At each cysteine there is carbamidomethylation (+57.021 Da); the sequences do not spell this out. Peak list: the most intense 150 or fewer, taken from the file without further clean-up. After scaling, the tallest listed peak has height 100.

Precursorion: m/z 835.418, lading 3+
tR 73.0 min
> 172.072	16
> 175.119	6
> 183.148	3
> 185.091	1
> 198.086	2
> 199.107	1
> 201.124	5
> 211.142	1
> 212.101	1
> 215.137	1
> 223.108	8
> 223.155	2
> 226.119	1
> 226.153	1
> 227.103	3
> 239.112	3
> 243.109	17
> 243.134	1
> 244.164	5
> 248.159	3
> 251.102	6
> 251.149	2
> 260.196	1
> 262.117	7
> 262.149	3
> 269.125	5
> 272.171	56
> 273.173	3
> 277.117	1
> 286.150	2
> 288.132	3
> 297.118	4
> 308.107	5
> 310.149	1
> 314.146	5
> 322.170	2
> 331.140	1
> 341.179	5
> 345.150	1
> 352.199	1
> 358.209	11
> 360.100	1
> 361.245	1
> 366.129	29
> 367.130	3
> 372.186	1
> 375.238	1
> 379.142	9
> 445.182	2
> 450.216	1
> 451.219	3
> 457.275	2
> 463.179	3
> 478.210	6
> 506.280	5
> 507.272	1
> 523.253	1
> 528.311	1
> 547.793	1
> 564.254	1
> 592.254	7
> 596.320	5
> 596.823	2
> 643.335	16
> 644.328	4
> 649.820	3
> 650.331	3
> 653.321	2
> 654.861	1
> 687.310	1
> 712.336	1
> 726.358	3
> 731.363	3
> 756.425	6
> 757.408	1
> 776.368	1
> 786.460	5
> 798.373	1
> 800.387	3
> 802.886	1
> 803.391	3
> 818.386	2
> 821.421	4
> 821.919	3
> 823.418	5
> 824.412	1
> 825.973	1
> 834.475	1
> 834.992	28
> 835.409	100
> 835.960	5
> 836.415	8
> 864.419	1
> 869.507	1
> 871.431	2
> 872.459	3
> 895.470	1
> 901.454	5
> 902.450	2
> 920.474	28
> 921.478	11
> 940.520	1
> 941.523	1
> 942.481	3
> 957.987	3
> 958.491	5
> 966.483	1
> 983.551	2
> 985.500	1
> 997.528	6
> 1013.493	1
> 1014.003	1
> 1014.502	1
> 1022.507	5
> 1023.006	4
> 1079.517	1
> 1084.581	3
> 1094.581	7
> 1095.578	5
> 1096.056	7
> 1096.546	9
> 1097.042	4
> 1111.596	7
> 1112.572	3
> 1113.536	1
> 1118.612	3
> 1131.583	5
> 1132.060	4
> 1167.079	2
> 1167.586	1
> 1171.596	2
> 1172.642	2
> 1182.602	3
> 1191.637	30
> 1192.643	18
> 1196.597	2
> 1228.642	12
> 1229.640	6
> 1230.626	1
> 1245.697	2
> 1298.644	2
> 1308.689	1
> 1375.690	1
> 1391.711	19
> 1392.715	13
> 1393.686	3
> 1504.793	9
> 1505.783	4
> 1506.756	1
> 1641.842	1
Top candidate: GNAAFETATHIYGSTNLIHMISR, very high, 99%
Modifications: none; Intensity explained: 26%; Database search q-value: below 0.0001; Source protein: Uncharacterized protein (DPMN_041224, A0A9D4CWU0); Observed mass: 2503.232 Da; Residues the ladder does not order: G1-N2, T7-T9, G13-S14
Peaks accounted for: y12+ (1391.711), b3+ (243.109), b2+ (172.072), y5+ (643.335), y12+ M+1 (1392.715), y11+ (1228.642), y3-NH3+ (358.209), y13+ (1504.793), y19++ (1096.056), y6+ (756.425), y11+ M+1 (1229.640), y1+ (175.119), b4+ (314.146), y18++ (1022.507), y4+ (506.280), y20++ (1131.583), y17++ M+1 (958.491), y14++ (821.421), b4-NH3+ (297.118), y18++ M+1 (1023.006), y17++ (957.987), y2+ (262.149), y14++ M+1 (821.919), y9+ (1084.581), y21++ (1167.079), y8+ (983.551), b16++ (818.386), y5++ (322.170), a4+ (286.150), y21++ M+1 (1167.586), y14+ (1641.842), y18-H2O++ (1013.493), y3+ (375.238), THI internal (352.199), b11+ (1113.536), y18-H2O++ M+2 (1014.502), y18-H2O++ M+1 (1014.003), y7+ (869.507), ATH internal (310.149)

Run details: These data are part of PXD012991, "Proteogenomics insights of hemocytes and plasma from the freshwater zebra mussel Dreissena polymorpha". The sample was sourced from Dreissena polymorpha. Proteolysis: trypsin. Data acquired on Q Exactive.